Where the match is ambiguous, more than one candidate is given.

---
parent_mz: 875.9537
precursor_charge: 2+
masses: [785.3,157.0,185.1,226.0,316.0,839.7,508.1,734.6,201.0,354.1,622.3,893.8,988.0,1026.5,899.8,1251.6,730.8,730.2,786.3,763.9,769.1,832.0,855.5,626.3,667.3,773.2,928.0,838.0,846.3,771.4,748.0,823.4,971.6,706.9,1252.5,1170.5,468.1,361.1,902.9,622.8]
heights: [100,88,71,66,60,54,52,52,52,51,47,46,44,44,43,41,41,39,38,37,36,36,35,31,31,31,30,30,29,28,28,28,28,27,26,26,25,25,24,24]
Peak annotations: a2 = 157.0; b2 = 185.1; y3 = 361.1; y4 = 508.1; y5 = 622.3; y10(2+) = 626.3; y6 = 785.3; y6+i = 786.3; y8 = 1026.5; y10 = 1251.6; y10+i = 1252.5
Match: AIAEDPQQIYNFTIK - near certain
Molecular formula: C80H123N19O25
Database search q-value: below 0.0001
Observed mass: 1749.893 Da
Order taken from the database: A1-I2, A3-D5, P6-Q7, Q8-I9, T13-K15

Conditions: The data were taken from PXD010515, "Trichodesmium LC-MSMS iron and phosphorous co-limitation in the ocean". The sample originates from Trichodesmium erythraeum IMS101. Proteins extracted, embedded in polyacrylamide tube gel, reduced, alkylated, trypsin digested, peptides extracted; label-free LC-MS/MS on Orbitrap Fusion. Recorded for this sample: strain: IMS101. The digesting enzyme was trypsin. Source instrument: Orbitrap Fusion. Fragment masses are of low resolution, good to about 0.5 m/z.